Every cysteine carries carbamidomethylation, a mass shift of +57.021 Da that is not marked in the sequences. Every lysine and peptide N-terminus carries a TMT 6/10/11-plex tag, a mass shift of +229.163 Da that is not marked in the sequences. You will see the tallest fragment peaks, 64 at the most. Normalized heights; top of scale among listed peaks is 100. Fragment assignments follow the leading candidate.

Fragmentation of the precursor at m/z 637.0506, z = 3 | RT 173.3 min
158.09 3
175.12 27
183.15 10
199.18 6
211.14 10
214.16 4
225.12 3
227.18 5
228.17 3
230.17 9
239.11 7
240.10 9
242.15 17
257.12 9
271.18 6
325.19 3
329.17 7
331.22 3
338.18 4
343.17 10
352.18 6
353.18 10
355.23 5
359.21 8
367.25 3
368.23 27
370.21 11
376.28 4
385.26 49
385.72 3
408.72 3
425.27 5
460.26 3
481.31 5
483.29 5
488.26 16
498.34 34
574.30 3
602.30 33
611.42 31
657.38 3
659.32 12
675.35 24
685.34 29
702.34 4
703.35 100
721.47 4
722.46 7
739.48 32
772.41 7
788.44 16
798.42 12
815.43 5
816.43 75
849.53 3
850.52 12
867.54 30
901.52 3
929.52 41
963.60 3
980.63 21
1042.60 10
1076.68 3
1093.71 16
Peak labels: {"175.12": "y1", "385.26": "y3", "498.34": "y4", "611.42": "y5", "739.48": "y6", "867.54": "y7", "980.63": "y8", "1093.71": "y9", "359.21": "b1", "488.26": "b2", "602.30": "b3", "703.35": "b4", "816.43": "b5", "929.52": "b6", "1042.60": "b7", "158.09": "y1-NH3", "271.18": "y2-NH3", "367.25": "y3-H2O", "368.23": "y3-NH3", "481.31": "y4-NH3", "722.46": "y6-NH3", "850.52": "y7-NH3", "963.60": "y8-NH3", "1076.68": "y9-NH3", "685.34": "b4-H2O", "798.42": "b5-H2O", "331.22": "a1", "460.26": "a2", "574.30": "a3", "675.35": "a4", "788.44": "a5", "901.52": "a6", "183.15": "int LP-CO", "199.18": "int II-CO", "211.14": "int LP", "214.16": "int LQ-CO", "227.18": "int II", "242.15": "int LQ", "257.12": "int QQ", "355.23": "int ILQ", "370.21": "int LQQ", "483.29": "int ILQQ", "230.17": "cleaved tag"}
Ranking:
1) EENTIILQQLLPLR (very high, 99%)
Monoisotopic mass: 1908.1247 Da
Precursor mass error: +2.8 ppm
Share of listed intensity explained: 87%
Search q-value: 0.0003
Species: Homo sapiens
Order not shown by the fragments: P12-L13

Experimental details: The analysed material came from Homo sapiens. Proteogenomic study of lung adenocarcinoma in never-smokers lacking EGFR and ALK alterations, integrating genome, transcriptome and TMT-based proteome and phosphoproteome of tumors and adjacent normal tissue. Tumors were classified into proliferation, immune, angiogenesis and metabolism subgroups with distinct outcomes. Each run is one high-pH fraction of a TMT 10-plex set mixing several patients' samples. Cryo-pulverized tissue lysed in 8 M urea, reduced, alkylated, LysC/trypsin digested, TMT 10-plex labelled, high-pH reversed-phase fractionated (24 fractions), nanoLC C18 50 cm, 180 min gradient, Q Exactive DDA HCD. Proteins were cut into peptides with trypsin. MS instrument: Q Exactive | fragmentation: HCD.